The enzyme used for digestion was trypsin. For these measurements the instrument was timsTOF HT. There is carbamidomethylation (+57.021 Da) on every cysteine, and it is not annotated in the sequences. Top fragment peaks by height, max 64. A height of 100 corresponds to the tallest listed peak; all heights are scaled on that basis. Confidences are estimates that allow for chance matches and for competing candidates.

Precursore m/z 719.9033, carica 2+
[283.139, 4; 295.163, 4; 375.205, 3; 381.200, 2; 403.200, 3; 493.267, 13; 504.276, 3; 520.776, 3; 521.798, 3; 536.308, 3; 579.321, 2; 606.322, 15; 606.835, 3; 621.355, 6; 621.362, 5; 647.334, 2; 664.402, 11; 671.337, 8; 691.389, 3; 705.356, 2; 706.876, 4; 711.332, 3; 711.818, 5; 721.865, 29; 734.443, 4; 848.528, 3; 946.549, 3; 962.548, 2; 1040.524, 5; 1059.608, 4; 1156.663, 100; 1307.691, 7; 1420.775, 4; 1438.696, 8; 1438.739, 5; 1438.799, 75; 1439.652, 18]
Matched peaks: 283.14 b(3)+ | 295.16 y(2)+ | 493.27 y(4)+ | 521.80 y(9)-NH3++ | 536.31 int(PPDIL) | 621.36 y(5)+ | 664.40 int(PPDILK) | 691.39 y(12)++ | 705.36 b(7)+ | 734.44 y(6)+ | 946.55 b(9)+ | 962.55 y(8)+ | 1059.61 y(9)+ | 1156.66 y(10)+ | 1307.69 b(12)+ | 1438.80 prec+
Best hit: GPQPPDILKPTYI (99%)
Chemical formula: C68H107N15O19
Monoisotopic mass: 1437.7868 Da
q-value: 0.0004
Measured neutral mass: 1437.792 Da
Termini: one end was not made by the enzyme